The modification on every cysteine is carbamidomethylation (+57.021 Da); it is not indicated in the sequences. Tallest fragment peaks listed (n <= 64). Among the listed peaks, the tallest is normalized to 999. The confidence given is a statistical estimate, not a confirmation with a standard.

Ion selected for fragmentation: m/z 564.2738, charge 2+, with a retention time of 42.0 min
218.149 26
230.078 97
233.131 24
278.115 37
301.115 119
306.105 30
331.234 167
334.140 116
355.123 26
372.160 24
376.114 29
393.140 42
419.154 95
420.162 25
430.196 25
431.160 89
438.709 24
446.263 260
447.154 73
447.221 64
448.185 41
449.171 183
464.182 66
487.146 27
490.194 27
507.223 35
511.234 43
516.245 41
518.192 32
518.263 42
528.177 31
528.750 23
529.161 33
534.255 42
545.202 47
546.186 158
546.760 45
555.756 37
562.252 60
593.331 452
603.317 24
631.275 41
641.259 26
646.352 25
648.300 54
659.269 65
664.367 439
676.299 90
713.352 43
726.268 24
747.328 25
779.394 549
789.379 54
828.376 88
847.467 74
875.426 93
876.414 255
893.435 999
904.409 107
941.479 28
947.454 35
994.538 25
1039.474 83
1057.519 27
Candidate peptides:
1. AYNDAFDIAK: 0.99
Calculated monoisotopic mass: 1126.5295 Da; Precursor error: +3.2 ppm; Bonds covered: 8 of 9; Order not fixed by the main ion series: A9-K10
Identified fragments: {"218.149": "y2", "230.078": "int. ND", "278.115": "int. YN", "301.115": "int. NDA", "331.234": "y3", "334.140": "int. DAF", "393.140": "int. YND", "438.709": "y8-NH3(2+)", "446.263": "y4", "447.154": "b4-NH3", "447.221": "y8(2+)", "448.185": "int. NDAF", "449.171": "int. DAFD", "464.182": "b4", "518.192": "b5-NH3", "528.750": "y9(2+)", "555.756": "p-NH3(2+)", "593.331": "y5", "646.352": "y6-H2O", "664.367": "y6", "779.394": "y7", "875.426": "y8-H2O", "876.414": "y8-NH3", "893.435": "y8", "1039.474": "y9-NH3"}

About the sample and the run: The sample comes from Adineta vaga. The proteins were cleaved with trypsin. The experiment used timsTOF Pro as its mass spectrometer.